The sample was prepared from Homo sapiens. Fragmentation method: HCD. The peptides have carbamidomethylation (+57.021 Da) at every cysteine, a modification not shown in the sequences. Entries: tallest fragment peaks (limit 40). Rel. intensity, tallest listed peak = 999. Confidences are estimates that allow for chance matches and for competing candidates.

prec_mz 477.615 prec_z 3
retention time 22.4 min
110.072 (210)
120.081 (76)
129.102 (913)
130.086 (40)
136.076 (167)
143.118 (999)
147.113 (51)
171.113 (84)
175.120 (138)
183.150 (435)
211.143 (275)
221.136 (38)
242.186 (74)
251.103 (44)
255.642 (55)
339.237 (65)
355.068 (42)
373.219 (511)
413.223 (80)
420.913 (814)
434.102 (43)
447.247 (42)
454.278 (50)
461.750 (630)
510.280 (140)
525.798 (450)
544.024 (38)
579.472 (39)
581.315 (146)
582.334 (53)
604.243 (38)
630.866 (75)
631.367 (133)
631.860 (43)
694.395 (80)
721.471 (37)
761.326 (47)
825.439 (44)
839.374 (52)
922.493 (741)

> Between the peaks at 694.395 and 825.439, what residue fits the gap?
The residue matching the gap of 131.044 is methionine (M), residue mass 131.040.

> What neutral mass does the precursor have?
The value is 1429.823 Da, the product of (m/z − 1.00728) and 3.

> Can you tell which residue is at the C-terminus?
It is arginine (R).

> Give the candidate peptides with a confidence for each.
GIPLKPMLAHPTR
Confidence: confident, 99%

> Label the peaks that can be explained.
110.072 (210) imm. H
120.081 (76) ?
129.102 (913) ?
130.086 (40) ?
136.076 (167) ?
143.118 (999) a2
147.113 (51) ?
171.113 (84) b2
175.120 (138) y1
183.150 (435) internal-IP-CO
211.143 (275) internal-IP
221.136 (38) ?
242.186 (74) internal-LK
251.103 (44) ?
255.642 (55) y4^2
339.237 (65) internal-PLK
355.068 (42) ?
373.219 (511) y3
413.223 (80) y7^2
420.913 (814) y11^3
434.102 (43) ?
447.247 (42) ?
454.278 (50) ?
461.750 (630) y8^2
510.280 (140) y4
525.798 (450) y9^2
544.024 (38) ?
579.472 (39) ?
581.315 (146) y5
582.334 (53) y10^2
604.243 (38) ?
630.866 (75) y11^2
631.367 (133) ?
631.860 (43) ?
694.395 (80) y6
721.471 (37) ?
761.326 (47) ?
825.439 (44) y7
839.374 (52) ?
922.493 (741) y8